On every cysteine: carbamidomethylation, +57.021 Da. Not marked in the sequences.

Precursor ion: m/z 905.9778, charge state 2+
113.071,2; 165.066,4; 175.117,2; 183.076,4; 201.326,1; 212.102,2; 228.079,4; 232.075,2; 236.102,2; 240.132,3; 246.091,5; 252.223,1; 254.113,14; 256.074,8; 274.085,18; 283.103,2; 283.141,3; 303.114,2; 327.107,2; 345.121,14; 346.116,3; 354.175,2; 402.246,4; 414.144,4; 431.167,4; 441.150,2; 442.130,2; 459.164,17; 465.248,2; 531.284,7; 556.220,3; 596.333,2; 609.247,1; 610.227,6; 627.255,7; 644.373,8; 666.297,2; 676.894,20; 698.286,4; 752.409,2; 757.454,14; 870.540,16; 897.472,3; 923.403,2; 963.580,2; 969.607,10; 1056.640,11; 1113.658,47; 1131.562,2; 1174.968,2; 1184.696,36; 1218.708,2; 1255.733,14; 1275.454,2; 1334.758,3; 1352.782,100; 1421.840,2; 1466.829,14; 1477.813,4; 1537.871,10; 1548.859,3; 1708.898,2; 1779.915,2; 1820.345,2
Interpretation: [Acetyl]-ACANPAAGSVILLENLR - 99%
Calculated mass: 1809.9407 Da | Error: +0.2 ppm | Matched intensity: 86% | Bonds covered: 14 of 16 | From protein: Phosphoglycerate kinase 1 (PGK1, P00558) | Protein positions: 107-123 | Protein's organism: Homo sapiens | Measured neutral mass: 1809.941 Da | Order taken from the database: A1-C2, N15-L16
Peak assignments:
175.117: y1
212.102: internal NP
232.075: internal CA
240.132: internal PAA
246.091: a2
256.074: b2-H2O
274.085: b2
283.141: internal ANP
327.107: b3-H2O
345.121: b3
346.116: internal CAN
354.175: internal ANPA
402.246: y3
431.167: a4
441.150: b4-H2O
459.164: b4
531.284: y4
556.220: b5
609.247: b6-H2O
610.227: b6-NH3
627.255: b6
644.373: y5
676.894: y13++
698.286: b7
757.454: y6
870.540: y7
897.472: parent-NH3++
923.403: b10-H2O
969.607: y8
1056.640: y9
1113.658: y10
1184.696: y11
1255.733: y12
1334.758: y13-H2O
1352.782: y13
1466.829: y14
1537.871: y15

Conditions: Species: Homo sapiens. The digest was prepared with trypsin. Tandem mass spectra were obtained by HCD.